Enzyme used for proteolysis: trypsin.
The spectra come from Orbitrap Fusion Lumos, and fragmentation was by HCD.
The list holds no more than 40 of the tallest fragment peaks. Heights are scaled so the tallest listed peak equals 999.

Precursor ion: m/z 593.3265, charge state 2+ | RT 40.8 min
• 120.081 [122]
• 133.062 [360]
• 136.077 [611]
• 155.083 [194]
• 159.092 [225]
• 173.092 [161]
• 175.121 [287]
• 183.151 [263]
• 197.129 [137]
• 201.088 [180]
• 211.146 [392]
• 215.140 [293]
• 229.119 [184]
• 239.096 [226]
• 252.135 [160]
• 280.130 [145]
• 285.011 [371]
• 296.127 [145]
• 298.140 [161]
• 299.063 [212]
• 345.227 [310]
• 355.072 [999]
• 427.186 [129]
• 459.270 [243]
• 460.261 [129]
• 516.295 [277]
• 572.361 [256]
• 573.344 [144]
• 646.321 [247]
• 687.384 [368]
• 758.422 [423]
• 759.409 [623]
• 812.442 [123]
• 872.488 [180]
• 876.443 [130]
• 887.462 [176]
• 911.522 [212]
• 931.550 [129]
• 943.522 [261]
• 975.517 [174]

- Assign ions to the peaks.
  y1 at 175.12, a2 at 215.14, y5 at 646.32, y6 at 759.41, y7 at 872.49, y8 at 943.52

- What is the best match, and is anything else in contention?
  ELALLQDVER
Conf.: confident, 99%
Lower-ranked matches: none found

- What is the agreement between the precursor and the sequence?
  Using the theoretical m/z of 593.3273, one obtains an error of -1.4 ppm.

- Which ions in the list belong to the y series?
  y1, y5, y6, y7 and y8.